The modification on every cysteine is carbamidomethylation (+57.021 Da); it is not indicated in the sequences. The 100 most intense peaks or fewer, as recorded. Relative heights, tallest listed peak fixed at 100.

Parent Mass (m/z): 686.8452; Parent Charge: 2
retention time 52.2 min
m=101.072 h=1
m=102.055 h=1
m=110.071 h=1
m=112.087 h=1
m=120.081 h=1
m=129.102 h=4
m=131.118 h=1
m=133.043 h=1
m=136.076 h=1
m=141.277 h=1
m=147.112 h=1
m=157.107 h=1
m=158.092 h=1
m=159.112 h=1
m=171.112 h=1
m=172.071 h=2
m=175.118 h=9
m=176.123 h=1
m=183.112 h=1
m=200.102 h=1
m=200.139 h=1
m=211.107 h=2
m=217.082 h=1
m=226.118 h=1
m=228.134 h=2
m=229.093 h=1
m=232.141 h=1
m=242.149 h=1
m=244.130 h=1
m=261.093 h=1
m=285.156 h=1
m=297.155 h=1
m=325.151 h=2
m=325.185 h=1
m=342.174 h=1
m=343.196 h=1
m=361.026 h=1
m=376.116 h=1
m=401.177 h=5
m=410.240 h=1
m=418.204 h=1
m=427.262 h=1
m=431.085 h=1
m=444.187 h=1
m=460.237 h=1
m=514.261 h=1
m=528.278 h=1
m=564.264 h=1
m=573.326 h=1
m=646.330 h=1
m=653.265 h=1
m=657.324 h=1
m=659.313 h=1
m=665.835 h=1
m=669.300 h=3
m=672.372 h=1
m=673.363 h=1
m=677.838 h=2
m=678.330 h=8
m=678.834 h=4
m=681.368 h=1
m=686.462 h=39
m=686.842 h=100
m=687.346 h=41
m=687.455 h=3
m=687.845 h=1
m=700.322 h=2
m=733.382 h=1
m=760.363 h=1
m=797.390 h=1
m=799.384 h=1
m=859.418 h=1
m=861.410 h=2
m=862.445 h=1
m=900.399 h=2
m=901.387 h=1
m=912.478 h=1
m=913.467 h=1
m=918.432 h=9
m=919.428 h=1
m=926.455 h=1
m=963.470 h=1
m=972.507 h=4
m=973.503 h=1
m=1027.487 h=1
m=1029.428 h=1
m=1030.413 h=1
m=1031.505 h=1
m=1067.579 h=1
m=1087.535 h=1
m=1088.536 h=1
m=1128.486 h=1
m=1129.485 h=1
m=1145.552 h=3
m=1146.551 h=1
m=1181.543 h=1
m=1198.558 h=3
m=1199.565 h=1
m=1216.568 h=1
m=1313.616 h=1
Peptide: REDLGEVLNGDR (almost certain, 99%)
Modified residues: none; Theoretical neutral mass: 1371.6743 Da; Cleavages seen: 8 of 11; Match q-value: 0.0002; Protein's organism: Marchantia polymorpha
Peaks accounted for: 686.842 [p²⁺], 687.346 [p²⁺+i], 175.118 [y1], 678.330 [p-NH3²⁺], 401.177 [b3], 972.507 [y9], 678.834 [p-NH3²⁺+i], 1198.558 [b11], 677.838 [p-H2O²⁺], 700.322 [b6], 673.363 [y6], 1199.565 [b11+i], 285.156 [LNG internal], 687.845 [p²⁺+2i], 157.107 [y1-H2O], 158.092 [y1-NH3], 1216.568 [y11], 973.503 [y9+i], 112.087 [imm R-NH3], 912.478 [b8], 102.055 [imm E], 859.418 [y8], 176.123 [y1+i], 1181.543 [b11-NH3], 1087.535 [y10], 514.261 [b4], 799.384 [b7], 444.187 [y4-NH3]

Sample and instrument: The analysed material came from Marchantia polymorpha. The sample: run type: fraction series; material: thallus with rhizoids; pooled conditions: Tak-1, Tak-2, Mpfer-1, Mpmri-1; extract: strong cation exchange fractionation; fraction: SCX fraction 7. Digestion protease: trypsin. Note that the data were acquired on Q Exactive Plus with HCD fragmentation.